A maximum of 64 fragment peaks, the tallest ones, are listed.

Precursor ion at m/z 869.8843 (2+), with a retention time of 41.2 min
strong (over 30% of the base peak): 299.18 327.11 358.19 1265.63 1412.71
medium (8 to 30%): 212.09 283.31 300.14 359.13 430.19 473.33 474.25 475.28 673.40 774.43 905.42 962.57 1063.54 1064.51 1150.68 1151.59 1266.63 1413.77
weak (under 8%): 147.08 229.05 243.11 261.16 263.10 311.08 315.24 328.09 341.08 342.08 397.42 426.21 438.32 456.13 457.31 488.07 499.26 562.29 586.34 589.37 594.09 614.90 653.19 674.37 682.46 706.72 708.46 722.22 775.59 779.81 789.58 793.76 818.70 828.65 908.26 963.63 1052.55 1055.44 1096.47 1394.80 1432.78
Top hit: YYFDSTGMTSLDPNK, 99%
Chemical formula: C77H111N17O27S | Precursor error: -0.9 ppm | Explained intensity: 70% | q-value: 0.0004 | Measured neutral mass: 1737.754 Da | Order taken from the database: none
Peaks accounted for:
| m/z | ion |
|---|---|
| 147.08 | y1 |
| 261.16 | y2 |
| 358.19 | y3 |
| 473.33 | y4 |
| 586.34 | y5 |
| 673.40 | y6 |
| 774.43 | y7 |
| 905.42 | y8 |
| 962.57 | y9 |
| 1063.54 | y10 |
| 1150.68 | y11 |
| 1265.63 | y12 |
| 1412.71 | y13 |
| 327.11 | b2 |
| 474.25 | b3 |
| 589.37 | b4 |
| 243.11 | y2-H2O |
| 341.08 | y3-NH3 |
| 1394.80 | y13-H2O |
| 299.18 | a2 |
| 359.13 | y3 iso1 |
| 674.37 | y6 iso1 |
| 775.59 | y7 iso1 |
| 963.63 | y9 iso1 |
| 1064.51 | y10 iso1 |
| 1151.59 | y11 iso1 |
| 1413.77 | y13 iso1 |

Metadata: Recorded for this sample: organism: Ruminiclostridium cellulolyticum + Desulfovibrio vulgaris + Methanospirillum hungatei + Methanosaeta concilii; strain: H10 + Hildenborough + JF-1 + GP6; material: cells (quad-culture cell pellet); medium: modified VM medium with 10 g/L cellulose. Protease used: trypsin. Data were collected with HCD fragmentation on LTQ Orbitrap Elite. Fragment masses are of low resolution, good to about 0.5 m/z.